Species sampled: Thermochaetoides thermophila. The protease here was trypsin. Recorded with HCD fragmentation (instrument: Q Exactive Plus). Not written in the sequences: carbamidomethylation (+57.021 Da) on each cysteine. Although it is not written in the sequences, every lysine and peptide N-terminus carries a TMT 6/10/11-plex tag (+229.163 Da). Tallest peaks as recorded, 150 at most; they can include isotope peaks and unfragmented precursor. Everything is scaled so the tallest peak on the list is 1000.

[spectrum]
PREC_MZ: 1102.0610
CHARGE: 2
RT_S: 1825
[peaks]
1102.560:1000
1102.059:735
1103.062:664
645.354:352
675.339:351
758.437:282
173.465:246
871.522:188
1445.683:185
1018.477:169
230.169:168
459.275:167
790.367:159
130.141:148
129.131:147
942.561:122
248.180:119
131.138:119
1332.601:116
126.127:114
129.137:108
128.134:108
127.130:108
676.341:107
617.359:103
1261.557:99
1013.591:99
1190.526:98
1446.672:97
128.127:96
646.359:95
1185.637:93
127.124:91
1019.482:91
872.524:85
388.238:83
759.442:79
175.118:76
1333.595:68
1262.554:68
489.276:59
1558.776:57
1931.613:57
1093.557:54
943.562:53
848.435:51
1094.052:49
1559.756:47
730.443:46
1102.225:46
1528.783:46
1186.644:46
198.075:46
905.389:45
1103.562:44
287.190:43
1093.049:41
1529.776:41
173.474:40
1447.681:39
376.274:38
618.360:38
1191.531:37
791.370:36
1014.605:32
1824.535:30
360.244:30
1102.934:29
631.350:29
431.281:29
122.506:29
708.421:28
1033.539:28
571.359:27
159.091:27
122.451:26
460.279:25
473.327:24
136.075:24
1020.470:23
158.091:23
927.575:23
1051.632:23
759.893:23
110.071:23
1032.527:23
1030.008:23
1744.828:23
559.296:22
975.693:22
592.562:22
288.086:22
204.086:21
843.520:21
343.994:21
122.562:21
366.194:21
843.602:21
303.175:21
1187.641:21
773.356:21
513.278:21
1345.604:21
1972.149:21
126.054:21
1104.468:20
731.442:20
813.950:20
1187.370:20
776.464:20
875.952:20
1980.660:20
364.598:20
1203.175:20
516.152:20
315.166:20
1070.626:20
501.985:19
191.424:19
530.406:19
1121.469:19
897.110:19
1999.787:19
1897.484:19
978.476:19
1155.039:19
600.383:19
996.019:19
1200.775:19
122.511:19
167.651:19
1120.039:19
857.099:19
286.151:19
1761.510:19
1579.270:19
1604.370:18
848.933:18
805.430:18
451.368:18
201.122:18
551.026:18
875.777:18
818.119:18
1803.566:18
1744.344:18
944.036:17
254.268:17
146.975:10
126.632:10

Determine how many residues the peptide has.
Its length is 20 residues.

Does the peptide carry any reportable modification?
None.

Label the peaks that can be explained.
175.118: y1 +R
303.175: y3 +GA
489.276: y5 +SV
675.339: y7 +GE
790.367: y8 +D
905.389: y9 +D
1018.477: y10 +I
1190.526: y12 +GD
1261.557: y13 +A
1332.601: y14 +A
1445.683: y15 +L
1558.776: y16 +I
287.190: b1 +G
388.238: b2 +T
459.275: b3 +A
645.354: b4 +W
758.437: b5 +I
871.522: b6 +L
942.561: b7 +A
1013.591: b8 +A
1070.626: b9 +G
1185.637: b10 +D
1528.783: b13 +IDD
158.091: y1-NH3
286.151: y3-NH3
360.244: a2
431.281: a3
617.359: a4
730.443: a5
1093.049: p-H2O^2
1102.059: p^2
315.166: int SVGA
159.091: imm. W
230.169: cleaved tag
126.127: reporter
127.124: reporter
127.130: reporter
128.127: reporter
128.134: reporter
129.131: reporter
129.137: reporter
130.141: reporter
131.138: reporter
460.279: b3 isotope
618.360: a4 isotope
646.359: b4 isotope
676.341: y7 isotope
731.442: a5 isotope
759.442: b5 isotope
791.370: y8 isotope
872.524: b6 isotope
943.562: b7 isotope
1019.482: y10 isotope
1093.557: p-H2O^2 isotope
1094.052: p-H2O^2 2nd isotope
1102.560: p^2 isotope
1103.062: p^2 2nd isotope
1103.562: p^2 3rd isotope
1186.644: b10 isotope
1187.641: b10 2nd isotope
1191.531: y12 isotope
1262.554: y13 isotope
1333.595: y14 isotope
1529.776: b13 isotope

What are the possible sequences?
GTAWILAAGDIDDGESVGAR, 99%